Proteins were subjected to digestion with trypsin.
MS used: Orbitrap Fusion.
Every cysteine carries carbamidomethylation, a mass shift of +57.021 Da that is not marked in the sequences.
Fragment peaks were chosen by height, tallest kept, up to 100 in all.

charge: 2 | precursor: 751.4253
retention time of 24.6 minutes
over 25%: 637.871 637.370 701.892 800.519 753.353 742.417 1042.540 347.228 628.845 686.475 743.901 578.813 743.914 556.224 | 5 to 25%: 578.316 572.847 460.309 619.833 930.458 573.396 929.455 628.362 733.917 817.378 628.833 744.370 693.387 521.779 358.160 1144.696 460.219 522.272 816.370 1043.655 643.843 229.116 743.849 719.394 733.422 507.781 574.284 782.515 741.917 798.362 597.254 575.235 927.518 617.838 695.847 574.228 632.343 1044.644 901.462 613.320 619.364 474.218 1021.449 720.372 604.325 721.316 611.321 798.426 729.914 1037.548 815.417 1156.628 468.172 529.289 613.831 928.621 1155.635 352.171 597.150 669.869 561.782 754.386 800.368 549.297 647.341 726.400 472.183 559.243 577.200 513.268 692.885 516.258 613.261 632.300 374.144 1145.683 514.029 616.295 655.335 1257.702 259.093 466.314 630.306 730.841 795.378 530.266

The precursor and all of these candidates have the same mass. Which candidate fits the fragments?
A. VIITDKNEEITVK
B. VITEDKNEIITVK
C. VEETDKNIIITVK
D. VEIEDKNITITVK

Best fit: C
Count of matched b and y ions: 8 for A, 10 for B, 21 for C and 10 for D.

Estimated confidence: near certain
Marked peaks: 229.12 is b2, 259.09 is internal EE, 347.23 is y3, 358.16 is b3, 460.31 is y4, 474.22 is internal ETDK, 513.27 is b9-17^2+, 521.78 is b9^2+, 556.22 is b5-18, 572.85 is y10^2+, 573.40 is y5, 574.23 is b5, 578.32 is b10^2+, 578.81 is b10^2+ 13C, 619.83 is b11-18^2+, 628.36 is y11-18^2+, 628.85 is b11^2+, 637.37 is y11^2+, 637.87 is y11^2+ 13C, 669.87 is b12-17^2+, 686.48 is y6, 692.89 is y12-18^2+, 693.39 is y12-17^2+, 701.89 is y12^2+, 742.42 is prec-18^2+, 782.52 is y7-18, 798.36 is b7-18, 800.52 is y7, 816.37 is b7, 901.46 is a8, 928.62 is y8, 929.46 is b8, 930.46 is b8 13C, 1042.54 is b9, 1043.66 is y9, 1144.70 is y10, 1155.64 is b10